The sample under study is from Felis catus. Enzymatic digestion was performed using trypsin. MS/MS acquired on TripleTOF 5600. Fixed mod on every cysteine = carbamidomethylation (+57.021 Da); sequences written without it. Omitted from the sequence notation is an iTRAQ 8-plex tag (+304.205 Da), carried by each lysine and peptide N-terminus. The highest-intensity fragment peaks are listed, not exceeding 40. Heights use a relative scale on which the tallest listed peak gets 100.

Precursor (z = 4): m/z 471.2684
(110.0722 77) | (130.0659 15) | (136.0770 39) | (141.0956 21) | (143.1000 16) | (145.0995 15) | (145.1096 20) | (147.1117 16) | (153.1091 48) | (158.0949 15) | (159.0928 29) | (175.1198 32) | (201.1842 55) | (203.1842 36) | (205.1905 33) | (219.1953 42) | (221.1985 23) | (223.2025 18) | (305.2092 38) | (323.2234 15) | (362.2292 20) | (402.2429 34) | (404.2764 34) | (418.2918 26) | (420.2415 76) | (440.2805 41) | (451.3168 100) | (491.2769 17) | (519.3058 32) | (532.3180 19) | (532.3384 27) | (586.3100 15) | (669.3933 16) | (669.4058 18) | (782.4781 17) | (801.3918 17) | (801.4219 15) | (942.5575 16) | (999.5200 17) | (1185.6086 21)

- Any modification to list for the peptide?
  Modifications to report: none.

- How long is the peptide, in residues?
  The peptide has 11 residues.

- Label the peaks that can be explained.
  451.3168: y1
418.2918: b1
532.3384: b2
669.3933: b3
782.4781: b4
999.5200: b6
1185.6086: b8
110.0722: imm H
305.2092: whole tag

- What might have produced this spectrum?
  1) LNHLCGADFVK 0.99

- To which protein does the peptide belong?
  Phosphoacetylglucosamine mutase (PGM3, A0ABI7XBB7), residues 245 to 255.

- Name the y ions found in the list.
  y1.